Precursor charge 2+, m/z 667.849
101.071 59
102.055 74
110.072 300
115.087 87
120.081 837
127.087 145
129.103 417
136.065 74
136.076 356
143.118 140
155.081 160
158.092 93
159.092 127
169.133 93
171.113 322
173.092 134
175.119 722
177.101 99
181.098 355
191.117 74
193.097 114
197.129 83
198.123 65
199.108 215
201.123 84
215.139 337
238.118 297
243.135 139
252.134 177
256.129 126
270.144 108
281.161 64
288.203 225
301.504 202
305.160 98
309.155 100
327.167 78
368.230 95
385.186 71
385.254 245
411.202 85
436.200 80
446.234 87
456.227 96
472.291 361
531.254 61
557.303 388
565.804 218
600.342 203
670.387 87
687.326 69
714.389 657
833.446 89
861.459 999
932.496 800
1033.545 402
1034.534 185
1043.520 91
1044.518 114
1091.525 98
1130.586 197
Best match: FGPTAFNQSPLR
ID confidence: very strong
Modified residues: none
Elemental formula: C61H91N17O17
Calculated monoisotopic mass: 1333.6779 Da
Share of listed intensity explained: 66%
Bonds covered: 10 of 11
Identified fragments: y7 861.459 | imm(F) 120.081 | y8 932.496 | y1 175.119 | y6 714.389 | y9 1033.545 | y4 472.291 | PT-H2O internal 181.098 | PT-CO internal 171.113 | GPT-H2O internal 238.118 | y3 385.254 | y2 288.203 | y10++ 565.804 | PT internal 199.108 | y5 600.342 | y10 1130.586 | PTA-H2O internal 252.134 | GP internal 155.081 | GP-CO internal 127.087 | TA internal 173.092 | GPT internal 256.129 | PTA internal 270.144 | a2 177.101 | b5-H2O 456.227 | y3-NH3 368.230 | y1-NH3 158.092 | GPTA internal 327.167 | b4-H2O 385.186 | PTAFN internal 531.254 | imm(Q) 101.071

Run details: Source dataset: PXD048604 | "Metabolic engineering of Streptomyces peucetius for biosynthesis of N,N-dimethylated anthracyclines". Biological source: Streptomyces peucetius subsp. caesius. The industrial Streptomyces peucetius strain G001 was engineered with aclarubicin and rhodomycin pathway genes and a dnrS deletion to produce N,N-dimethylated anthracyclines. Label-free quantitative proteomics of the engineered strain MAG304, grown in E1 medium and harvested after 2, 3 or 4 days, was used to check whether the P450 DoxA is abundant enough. Digestion was done with trypsin. Acquisition: HCD on Q Exactive HF.